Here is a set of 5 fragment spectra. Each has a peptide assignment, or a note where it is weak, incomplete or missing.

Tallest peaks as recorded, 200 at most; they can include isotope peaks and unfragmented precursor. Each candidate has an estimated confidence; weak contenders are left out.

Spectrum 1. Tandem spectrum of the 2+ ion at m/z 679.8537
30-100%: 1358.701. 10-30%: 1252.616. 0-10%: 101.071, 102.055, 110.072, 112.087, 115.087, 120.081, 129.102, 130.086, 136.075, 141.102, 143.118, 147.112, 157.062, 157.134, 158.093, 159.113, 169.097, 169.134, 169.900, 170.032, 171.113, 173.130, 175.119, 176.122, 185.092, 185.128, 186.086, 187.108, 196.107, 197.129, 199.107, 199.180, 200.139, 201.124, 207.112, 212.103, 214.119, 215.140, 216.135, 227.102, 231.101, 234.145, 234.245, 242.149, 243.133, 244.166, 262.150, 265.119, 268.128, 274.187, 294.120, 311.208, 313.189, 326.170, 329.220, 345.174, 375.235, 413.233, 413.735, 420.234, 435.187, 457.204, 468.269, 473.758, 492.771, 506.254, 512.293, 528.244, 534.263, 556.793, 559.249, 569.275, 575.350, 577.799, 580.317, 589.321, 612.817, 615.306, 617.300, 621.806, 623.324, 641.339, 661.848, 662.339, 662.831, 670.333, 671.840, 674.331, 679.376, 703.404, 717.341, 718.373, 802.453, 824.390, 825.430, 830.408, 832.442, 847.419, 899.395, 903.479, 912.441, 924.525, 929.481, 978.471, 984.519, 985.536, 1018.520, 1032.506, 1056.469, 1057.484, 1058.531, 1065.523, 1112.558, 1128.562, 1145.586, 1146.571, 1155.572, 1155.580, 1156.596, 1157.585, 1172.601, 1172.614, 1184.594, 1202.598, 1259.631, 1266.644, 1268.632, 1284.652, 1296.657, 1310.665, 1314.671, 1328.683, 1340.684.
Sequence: VSPEVIAEHTVR and a sodium ion in place of a proton (+21.982 Da), position not fixed by the fragments
Confidence in the match: possible, 40%
Not ruled out: KGQDAEQSLLNR, unlikely, 15%
More than one peptide fits the precursor and some of the fragments.
Fragment matches, assuming the first: 102.055 (immonium E); 110.072 (immonium H); 112.087 (immonium R-NH3); 158.093 (y1-NH3); 159.113 (a2); 169.097 (b2-H2O); 175.119 (y1); 176.122 (y1 iso1); 187.108 (b2); 274.187 (y2); 375.235 (y3); 413.233 (y7 2+); 435.187 (b4); 512.293 (y4); 534.263 (b5); 577.799 (y10-H2O 2+); 621.806 (y11-NH3 2+); 623.324 (y5-H2O); 641.339 (y5); 718.373 (b7); 847.419 (b8); 924.525 (y8); 1058.531 (y9-NH3); 1155.580 (y10-NH3); 1156.596 (a11); 1172.601 (y10); 1184.594 (b11); 1259.631 (y11); 1358.701 (parent)

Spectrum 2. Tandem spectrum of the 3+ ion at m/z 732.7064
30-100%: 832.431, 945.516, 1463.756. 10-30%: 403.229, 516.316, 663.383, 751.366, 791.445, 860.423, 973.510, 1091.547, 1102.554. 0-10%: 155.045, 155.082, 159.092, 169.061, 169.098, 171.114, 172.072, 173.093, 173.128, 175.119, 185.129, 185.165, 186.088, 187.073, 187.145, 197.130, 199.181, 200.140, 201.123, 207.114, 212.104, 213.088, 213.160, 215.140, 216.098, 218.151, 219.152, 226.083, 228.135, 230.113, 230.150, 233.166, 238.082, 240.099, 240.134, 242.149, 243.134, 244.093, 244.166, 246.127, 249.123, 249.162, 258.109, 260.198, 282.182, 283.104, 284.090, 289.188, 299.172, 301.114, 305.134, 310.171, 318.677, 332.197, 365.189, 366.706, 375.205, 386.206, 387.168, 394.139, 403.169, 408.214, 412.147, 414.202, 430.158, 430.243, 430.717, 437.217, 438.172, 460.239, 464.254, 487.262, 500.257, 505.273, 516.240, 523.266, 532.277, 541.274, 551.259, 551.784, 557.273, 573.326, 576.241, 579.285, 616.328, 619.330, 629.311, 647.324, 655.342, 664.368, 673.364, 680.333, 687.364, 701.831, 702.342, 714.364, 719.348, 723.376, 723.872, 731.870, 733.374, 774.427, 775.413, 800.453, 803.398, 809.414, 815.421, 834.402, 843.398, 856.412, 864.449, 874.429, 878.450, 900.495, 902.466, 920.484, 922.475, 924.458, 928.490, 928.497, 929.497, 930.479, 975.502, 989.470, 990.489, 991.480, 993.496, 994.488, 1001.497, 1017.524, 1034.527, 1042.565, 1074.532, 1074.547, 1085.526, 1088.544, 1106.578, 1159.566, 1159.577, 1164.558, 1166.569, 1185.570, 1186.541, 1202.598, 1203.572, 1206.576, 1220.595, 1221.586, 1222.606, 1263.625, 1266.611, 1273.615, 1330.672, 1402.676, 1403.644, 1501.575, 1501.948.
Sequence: TKETLQNLC(cam)LELATM(ox)GDLK isolated at M+2
Confidence in the match: probable, 90%
Not ruled out: nothing close
Explained intensity: 10%
Backbone bonds with an ion: 12 of 18
Residues whose order the peaks leave open: T1-K2, E3-T4, Q6-N7, M15-D17, L18-K19
Fragment matches: 230.150 (b2); 260.198 (y2); 408.214 (b7 2+); 460.239 (b4); 573.326 (b5); 579.285 (y5); 616.328 (y6-CH4SO); 680.333 (y6); 751.366 (y7); 800.453 (y8-CH4SO); 815.421 (b7); 864.449 (y8); 929.497 (y9-CH4SO); 993.496 (y9); 1088.544 (b9); 1106.578 (y10); 1266.611 (y11); 1330.672 (b11)

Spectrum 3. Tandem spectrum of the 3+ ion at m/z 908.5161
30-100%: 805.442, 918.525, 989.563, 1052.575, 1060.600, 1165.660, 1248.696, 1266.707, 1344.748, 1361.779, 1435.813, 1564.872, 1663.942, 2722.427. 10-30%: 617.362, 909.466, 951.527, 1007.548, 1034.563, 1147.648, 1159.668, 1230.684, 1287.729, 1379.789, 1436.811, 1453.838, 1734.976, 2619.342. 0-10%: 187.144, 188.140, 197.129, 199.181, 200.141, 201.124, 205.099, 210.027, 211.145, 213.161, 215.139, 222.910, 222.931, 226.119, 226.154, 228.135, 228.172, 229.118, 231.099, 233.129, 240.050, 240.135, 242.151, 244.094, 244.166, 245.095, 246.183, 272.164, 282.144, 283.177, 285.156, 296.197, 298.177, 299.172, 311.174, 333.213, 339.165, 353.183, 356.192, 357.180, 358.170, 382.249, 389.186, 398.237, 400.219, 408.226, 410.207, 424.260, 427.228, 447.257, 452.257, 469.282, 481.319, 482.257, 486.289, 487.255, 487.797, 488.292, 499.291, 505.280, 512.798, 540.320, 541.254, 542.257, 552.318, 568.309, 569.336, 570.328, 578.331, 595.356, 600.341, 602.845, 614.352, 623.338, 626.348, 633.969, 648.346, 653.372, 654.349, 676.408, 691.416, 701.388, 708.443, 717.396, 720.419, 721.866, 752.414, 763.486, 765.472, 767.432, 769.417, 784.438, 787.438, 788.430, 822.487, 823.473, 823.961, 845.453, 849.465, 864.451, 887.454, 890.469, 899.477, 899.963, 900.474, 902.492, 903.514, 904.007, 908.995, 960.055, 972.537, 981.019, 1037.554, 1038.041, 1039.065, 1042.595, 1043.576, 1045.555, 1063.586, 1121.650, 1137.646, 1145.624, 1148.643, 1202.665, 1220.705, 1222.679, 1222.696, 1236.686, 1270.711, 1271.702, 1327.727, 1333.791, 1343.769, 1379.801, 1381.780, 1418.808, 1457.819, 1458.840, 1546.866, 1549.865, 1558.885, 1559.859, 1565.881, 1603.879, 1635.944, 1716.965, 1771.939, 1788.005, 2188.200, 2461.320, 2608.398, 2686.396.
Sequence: K(cam)PVVNLGGETLTIGQVAAISTIGNSVK
Confidence in the match: possible, 55%
Not ruled out: (cam)-KPVVNLGGETLTIGQVAAISTIGNSVK, unlikely, 10%
Localization is not certain.
Fragment matches, assuming the first: 187.144 (int(TL-CO)); 197.129 (int(PV)); 200.141 (int(NL-CO)); 201.124 (int(IS)); 215.139 (int(TL)); 228.135 (int(NL)); 228.172 (y2-H2O); 231.099 (int(ET)); 242.151 (int(VAA)); 244.094 (int(GGE)); 246.183 (y2); 283.177 (b2); 285.156 (int(NLG)); 296.197 (int(PVV)); 299.172 (int(IGQ)); 333.213 (y3); 356.192 (int(GQVA)); 357.180 (int(LGGE)); 358.170 (int(GNSV)); 382.249 (b3); 398.237 (int(IGQV)); 400.219 (int(TIGQ)); 447.257 (y4); 487.255 (y5-NH3); 578.331 (b5-NH3); 595.356 (b5); 600.341 (y6-NH3); 617.362 (y6); 691.416 (b6-NH3); 701.388 (y7-NH3); 708.443 (b6); 720.419 (y15-H2O 2+); 787.438 (y8-H2O); 805.442 (y8); 822.487 (b8); 823.473 (b16-H2O 2+); 823.961 (b16-NH3 2+); 903.514 (b18 2+); 918.525 (y9); 951.527 (b9); 960.055 (b19 2+); 972.537 (y10-NH3); 989.563 (y10); 1034.563 (b10-H2O); 1042.595 (y11-H2O); 1043.576 (y11-NH3); 1052.575 (b10); 1060.600 (y11); 1147.648 (b11-H2O); 1148.643 (b11-H2O iso1); 1159.668 (y12); 1165.660 (b11); 1230.684 (b25-H2O 2+); 1248.696 (b12-H2O); 1266.707 (b12); 1270.711 (y13-NH3); 1287.729 (y13); 1327.727 (y14-NH3); 1344.748 (y14); 1361.779 (b13-H2O); 1379.789 (b13); 1418.808 (b14-H2O); 1546.866 (b15-H2O); 1558.885 (y16); 1564.872 (b15); 1565.881 (b15 iso1); 1635.944 (a16); 1663.942 (b16); 1716.965 (b17-H2O); 1734.976 (b17); 1788.005 (b18-H2O); 2461.320 (b25-NH3)

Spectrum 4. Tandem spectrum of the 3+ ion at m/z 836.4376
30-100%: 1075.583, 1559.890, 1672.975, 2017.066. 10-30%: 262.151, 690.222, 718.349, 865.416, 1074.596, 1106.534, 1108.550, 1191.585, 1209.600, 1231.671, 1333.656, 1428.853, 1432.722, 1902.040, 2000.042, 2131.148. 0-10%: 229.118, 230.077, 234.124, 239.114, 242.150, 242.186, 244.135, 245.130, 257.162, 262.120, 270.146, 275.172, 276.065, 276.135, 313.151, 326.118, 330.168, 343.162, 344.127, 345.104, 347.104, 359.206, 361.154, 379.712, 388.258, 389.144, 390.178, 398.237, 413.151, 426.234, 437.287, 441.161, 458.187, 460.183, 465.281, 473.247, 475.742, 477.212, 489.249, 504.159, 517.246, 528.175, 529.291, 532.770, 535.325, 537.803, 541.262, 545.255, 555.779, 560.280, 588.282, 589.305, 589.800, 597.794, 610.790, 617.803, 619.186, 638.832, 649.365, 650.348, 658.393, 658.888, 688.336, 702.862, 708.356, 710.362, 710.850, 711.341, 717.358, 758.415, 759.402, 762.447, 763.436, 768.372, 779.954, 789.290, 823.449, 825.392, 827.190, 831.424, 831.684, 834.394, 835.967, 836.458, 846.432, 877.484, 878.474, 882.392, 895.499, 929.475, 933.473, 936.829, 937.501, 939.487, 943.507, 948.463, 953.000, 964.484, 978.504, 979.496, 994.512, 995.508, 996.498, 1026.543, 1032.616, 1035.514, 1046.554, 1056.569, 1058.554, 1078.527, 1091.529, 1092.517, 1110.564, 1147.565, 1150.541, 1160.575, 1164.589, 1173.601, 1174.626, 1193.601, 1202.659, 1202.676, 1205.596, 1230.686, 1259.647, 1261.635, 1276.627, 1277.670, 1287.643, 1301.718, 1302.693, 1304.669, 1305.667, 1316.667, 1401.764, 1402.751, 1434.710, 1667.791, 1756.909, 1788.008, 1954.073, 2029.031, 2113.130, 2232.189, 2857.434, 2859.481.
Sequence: LKDC(cam)LSNFQVAGVPTNIN(deam)FLQK
Confidence in the match: probable, 95%
Not ruled out: nothing close
Precursor error: +0.8 ppm
Explained intensity: 25%
Backbone bonds with an ion: 15 of 21
Residues whose order the peaks leave open: L1-K2, D3-C4, N7-Q9, P14-T15, Q21-K22
Fragment matches: 242.186 (b2); 257.162 (y2-H2O); 275.172 (y2); 313.151 (int(PTN)); 343.162 (int(NIN(deam))); 361.154 (int(C(cam)LS)); 388.258 (y3); 390.178 (int(NFQ)); 426.234 (int(PTNI)); 477.212 (int(SNFQ)); 489.249 (a4); 517.246 (b4); 529.291 (y9-H2O 2+); 535.325 (y4); 541.262 (int(PTNIN(deam))); 545.255 (b9-NH3 2+); 638.832 (b11 2+); 650.348 (y5); 708.356 (b13-NH3 2+); 717.358 (b6); 763.436 (y6); 877.484 (y7); 929.475 (b17 2+); 939.487 (y17 2+); 1058.554 (y9-NH3); 1075.583 (y9); 1078.527 (a9); 1106.534 (b9); 1108.550 (b20-NH3 2+); 1174.626 (y10); 1205.596 (b10); 1231.671 (y11); 1276.627 (b11); 1302.693 (y12); 1305.667 (a12); 1333.656 (b12); 1401.764 (y13); 1432.722 (b13)

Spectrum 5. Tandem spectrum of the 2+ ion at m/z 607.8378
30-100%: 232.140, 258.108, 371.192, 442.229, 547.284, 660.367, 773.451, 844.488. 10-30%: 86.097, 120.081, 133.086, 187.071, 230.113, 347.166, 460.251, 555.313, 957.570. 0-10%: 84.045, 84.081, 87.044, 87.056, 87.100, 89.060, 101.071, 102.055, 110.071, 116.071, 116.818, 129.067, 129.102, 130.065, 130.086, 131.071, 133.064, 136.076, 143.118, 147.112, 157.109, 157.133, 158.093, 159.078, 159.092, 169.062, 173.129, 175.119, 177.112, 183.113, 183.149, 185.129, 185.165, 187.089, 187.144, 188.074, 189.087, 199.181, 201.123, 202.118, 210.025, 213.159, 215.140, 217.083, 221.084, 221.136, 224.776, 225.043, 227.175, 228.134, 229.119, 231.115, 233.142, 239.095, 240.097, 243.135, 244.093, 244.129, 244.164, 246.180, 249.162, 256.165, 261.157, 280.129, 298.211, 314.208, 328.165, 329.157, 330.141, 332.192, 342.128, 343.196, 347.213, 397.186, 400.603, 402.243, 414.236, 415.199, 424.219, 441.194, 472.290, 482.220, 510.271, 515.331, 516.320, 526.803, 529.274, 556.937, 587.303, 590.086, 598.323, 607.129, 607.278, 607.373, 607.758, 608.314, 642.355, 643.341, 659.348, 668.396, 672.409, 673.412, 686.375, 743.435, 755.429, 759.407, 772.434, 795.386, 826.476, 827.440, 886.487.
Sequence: LEQAILSVEGR
Confidence in the match: likely, 75%
Not ruled out: nothing close
Fragment matches: 84.045 (immonium E-H2O); 86.097 (immonium L/I); 87.100 (immonium L/I iso1); 101.071 (immonium Q); 102.055 (immonium E); 157.109 (y1-H2O); 157.133 (int(AI-CO)); 158.093 (y1-NH3); 159.078 (int(EG-CO)); 169.062 (int(EG-H2O)); 173.129 (int(LS-CO)); 175.119 (y1); 183.113 (int(LS-H2O)); 185.129 (int(AI)); 187.071 (int(EG)); 188.074 (int(EG) iso1); 199.181 (int(IL-CO)); 201.123 (int(LS)); 215.140 (a2); 227.175 (int(IL)); 229.119 (int(VE)); 230.113 (int(EQ-CO)); 231.115 (int(EQ-CO) iso1); 232.140 (y2); 233.142 (y2 iso1); 240.097 (int(EQ-H2O)); 243.135 (b2); 258.108 (int(EQ)); 298.211 (int(AIL)); 314.208 (int(ILS)); 343.196 (a3); 371.192 (b3); 414.236 (y8-NH3 2+); 424.219 (b4-H2O); 442.229 (b4); 460.251 (y4); 529.274 (y5-H2O); 547.284 (y5); 555.313 (b5); 642.355 (y6-H2O); 643.341 (y6-NH3); 660.367 (y6); 668.396 (b6); 755.429 (b7); 773.451 (y7); 826.476 (y8-H2O); 844.488 (y8)

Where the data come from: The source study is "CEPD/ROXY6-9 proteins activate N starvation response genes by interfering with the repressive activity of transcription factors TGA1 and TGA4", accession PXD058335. The origin of the sample is Arabidopsis thaliana. Protein digestion was performed with trypsin. Analysis was carried out on Q Exactive HF. The peak lists were processed by MaxQuant, which moves fragments of known charge to their 1+ m/z.